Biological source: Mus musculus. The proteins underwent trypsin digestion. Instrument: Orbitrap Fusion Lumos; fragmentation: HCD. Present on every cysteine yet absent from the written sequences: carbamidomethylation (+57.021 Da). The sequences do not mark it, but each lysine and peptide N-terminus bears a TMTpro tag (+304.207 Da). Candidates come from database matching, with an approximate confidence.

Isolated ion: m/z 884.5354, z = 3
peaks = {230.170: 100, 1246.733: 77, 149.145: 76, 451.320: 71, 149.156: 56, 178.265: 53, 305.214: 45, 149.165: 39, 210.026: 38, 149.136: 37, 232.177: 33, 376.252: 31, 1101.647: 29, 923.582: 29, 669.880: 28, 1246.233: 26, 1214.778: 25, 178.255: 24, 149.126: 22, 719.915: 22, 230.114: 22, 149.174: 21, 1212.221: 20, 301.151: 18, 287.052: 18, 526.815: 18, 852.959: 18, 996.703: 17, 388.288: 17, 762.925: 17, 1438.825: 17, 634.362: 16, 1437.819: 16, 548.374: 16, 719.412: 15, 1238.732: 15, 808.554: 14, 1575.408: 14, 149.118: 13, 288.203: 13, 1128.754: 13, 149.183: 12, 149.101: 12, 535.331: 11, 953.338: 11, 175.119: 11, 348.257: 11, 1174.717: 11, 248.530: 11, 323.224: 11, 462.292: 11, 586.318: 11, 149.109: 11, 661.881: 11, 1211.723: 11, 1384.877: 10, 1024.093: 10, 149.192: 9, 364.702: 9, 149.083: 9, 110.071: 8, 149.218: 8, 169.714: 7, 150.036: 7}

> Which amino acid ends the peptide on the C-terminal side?
That is lysine (K).

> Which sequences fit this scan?
AKDEQSAVSMLKK
Reliability: 99%

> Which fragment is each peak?
y1 +K	451.32
y3 +LK	996.70
y5 +SM	1214.78
y7 +AV	1384.88
b1 +A	376.25
b2 +K	808.55
b3 +D	923.58
b3++	462.29
b4++ +E	526.82
b6++ +QS	634.36
b7++ +A	669.88
b8 +V	1437.82
b8++	719.41
b9++ +S	762.93
a1	348.26
cleaved tag	305.21
b8++ 13C	719.92
b8 13C	1438.83

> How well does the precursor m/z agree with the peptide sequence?
The calculated value is m/z 884.5351, and the resulting error is +0.4 ppm.

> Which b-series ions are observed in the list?
b1, b2, b3, b4, b6, b7, b8 and b9.

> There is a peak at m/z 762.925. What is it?
Ion: b9++. m/z: 762.925. Corresponds to the first 9 residues (AKDEQSAVS), charge 2+.